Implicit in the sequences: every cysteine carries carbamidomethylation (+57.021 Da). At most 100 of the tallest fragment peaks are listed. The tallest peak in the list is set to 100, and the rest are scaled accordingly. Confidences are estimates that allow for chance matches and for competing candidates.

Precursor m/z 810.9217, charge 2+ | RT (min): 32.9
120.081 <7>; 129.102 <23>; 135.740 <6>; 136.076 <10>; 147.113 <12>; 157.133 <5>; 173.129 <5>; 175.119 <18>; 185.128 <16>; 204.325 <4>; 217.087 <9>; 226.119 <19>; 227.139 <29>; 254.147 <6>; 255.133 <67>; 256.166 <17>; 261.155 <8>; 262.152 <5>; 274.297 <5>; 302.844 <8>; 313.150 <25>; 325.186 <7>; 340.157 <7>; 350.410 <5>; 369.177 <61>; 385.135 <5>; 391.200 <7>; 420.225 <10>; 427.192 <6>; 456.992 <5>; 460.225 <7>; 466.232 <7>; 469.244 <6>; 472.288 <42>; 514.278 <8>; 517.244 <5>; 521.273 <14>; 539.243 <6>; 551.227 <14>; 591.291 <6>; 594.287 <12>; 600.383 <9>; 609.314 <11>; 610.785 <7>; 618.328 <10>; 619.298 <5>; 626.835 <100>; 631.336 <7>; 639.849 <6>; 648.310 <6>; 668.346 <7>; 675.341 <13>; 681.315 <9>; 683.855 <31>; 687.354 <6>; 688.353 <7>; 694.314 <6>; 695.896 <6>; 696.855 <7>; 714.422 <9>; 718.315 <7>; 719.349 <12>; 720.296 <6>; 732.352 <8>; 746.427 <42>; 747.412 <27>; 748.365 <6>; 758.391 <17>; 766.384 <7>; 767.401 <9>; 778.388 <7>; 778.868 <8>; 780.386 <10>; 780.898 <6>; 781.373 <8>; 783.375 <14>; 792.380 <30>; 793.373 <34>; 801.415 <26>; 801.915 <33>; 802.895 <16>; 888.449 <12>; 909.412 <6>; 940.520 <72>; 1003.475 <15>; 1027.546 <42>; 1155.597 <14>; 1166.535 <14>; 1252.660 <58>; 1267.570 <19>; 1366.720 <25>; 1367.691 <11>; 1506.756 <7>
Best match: (+26.02)-VENPQSPENKPLRS
Match probability: 90%
Mods: an acetaldehyde adduct on the N-terminus | Share of listed intensity explained: 51% | Bond coverage: 11 of 13 | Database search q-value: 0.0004 | Protein match: Cadherin-17 (Cdh17, Q9R100) | Position in protein: 814-827 | Organism: Mus musculus | Precursor neutral mass: 1619.829 Da | Order taken from the database: P7-E8, P11-L12
Identified fragments: {"262.152": "y2", "472.288": "y4", "600.383": "y5", "714.422": "y6", "940.520": "y8", "1027.546": "y9", "514.278": "y9²⁺", "1155.597": "y10", "1252.660": "y11", "626.835": "y11²⁺", "1366.720": "y12", "683.855": "y12²⁺", "748.365": "y13²⁺", "255.133": "b2", "369.177": "b3", "466.232": "b4", "594.287": "b5", "681.315": "b6", "758.391": "b13²⁺", "618.328": "y11-NH3²⁺", "675.341": "y12-NH3²⁺", "227.139": "a2", "801.915": "p-H2O²⁺", "226.119": "int PQ", "313.150": "int PQS", "427.192": "int NPQS", "539.243": "int PQSPE"}

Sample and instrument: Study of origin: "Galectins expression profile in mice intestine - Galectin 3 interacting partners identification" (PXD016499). Origin (species): Mus musculus. Recorded for this sample: strain: C57BL/6; material: jejunum enterocytes. Protease for the digest: trypsin. Ions fragmented via HCD.